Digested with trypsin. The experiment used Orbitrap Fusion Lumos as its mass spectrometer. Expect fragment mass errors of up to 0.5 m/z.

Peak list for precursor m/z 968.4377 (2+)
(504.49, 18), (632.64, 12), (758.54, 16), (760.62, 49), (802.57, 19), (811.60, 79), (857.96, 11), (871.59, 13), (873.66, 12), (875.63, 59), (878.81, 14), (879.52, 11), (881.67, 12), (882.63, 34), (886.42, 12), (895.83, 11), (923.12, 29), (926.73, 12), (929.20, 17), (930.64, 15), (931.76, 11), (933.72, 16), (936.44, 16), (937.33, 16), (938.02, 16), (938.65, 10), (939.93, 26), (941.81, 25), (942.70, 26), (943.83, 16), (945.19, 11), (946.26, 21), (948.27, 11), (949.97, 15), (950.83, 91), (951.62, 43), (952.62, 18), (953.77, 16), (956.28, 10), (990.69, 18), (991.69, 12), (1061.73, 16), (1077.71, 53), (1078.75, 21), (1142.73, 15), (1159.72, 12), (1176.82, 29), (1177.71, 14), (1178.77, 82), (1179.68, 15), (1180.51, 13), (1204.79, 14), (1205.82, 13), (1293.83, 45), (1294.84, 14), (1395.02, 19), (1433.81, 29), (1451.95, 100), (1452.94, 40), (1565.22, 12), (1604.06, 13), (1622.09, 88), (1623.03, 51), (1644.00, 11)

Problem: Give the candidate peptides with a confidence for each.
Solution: WQGLGTDTSDDQQDITR
Probability correct: 0.99

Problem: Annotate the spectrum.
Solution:
504.49,y4
632.64,y5
758.54,b7
760.62,y6
811.60,y15++
875.63,y7
990.69,y8
991.69,y8 iso1
1061.73,b10
1077.71,y9
1078.75,y9 iso1
1159.72,b11-NH3
1176.82,b11
1177.71,b11 iso1
1178.77,y10
1179.68,y10 iso1
1293.83,y11
1294.84,y11 iso1
1395.02,y12
1433.81,y13-H2O
1451.95,y13
1452.94,y13 iso1
1622.09,y15
1623.03,y15 iso1
1644.00,b15-NH3

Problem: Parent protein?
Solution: Ribulose bisphosphate carboxylase/oxygenase activase, chloroplastic (SELMODRAFT_95817, D8RKY8), residues 13 to 29; number of other genes with the same peptide: 1.